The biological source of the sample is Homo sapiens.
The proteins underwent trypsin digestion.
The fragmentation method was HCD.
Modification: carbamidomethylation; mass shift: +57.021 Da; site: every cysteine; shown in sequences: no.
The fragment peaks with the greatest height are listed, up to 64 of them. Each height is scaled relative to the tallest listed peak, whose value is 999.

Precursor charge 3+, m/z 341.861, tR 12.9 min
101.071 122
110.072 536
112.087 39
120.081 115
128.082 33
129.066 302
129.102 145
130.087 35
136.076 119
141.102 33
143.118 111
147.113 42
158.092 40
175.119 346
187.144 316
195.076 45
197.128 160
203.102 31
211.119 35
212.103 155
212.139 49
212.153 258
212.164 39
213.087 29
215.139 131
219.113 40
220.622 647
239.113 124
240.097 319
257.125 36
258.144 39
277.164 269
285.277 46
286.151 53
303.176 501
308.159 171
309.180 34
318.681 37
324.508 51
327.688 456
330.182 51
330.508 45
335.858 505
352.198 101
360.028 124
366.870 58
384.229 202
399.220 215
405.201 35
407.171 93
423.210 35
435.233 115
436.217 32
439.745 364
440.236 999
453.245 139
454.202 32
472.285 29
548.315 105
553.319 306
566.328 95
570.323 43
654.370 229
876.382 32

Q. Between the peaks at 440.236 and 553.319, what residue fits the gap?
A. A difference of 113.083 is observed; it matches leucine or isoleucine (L/I), residue mass 113.084.

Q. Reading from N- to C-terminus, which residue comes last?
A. Arginine [R].

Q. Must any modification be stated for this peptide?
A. Modifications to report: none.

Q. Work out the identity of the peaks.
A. 175.119 -> y1 +R; 303.176 -> y2 +Q; 440.236 -> y3 +H; 220.622 -> y3 2+; 553.319 -> y4 +L; 277.164 -> y4 2+; 654.370 -> y5 +T; 327.688 -> y5 2+; 384.229 -> y6 2+ +L; 257.125 -> b2 +QQ; 158.092 -> y1-NH3; 286.151 -> y2-NH3; 423.210 -> y3-NH3; 318.681 -> y5-H2O 2+; 439.745 -> y7-NH3 2+; 239.113 -> b2-H2O; 240.097 -> b2-NH3; 352.198 -> b3-H2O; 453.245 -> b4-H2O; 566.328 -> b5-H2O; 101.071 -> a1; 335.858 -> parent-H2O 3+; 187.144 -> int(LT-CO); 197.128 -> int(LT-H2O); 215.139 -> int(LT); 110.072 -> imm H; 112.087 -> imm R-NH3

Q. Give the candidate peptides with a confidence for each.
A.
#1 QQLTLHQR (prob. 0.99)

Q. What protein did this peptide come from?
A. Zinc finger protein 82 homolog (ZFP82, Q8N141), residues 351 to 358; it is shared, with other genes numbering 2.

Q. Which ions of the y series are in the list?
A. y1, y2, y3, y4, y5 and y6.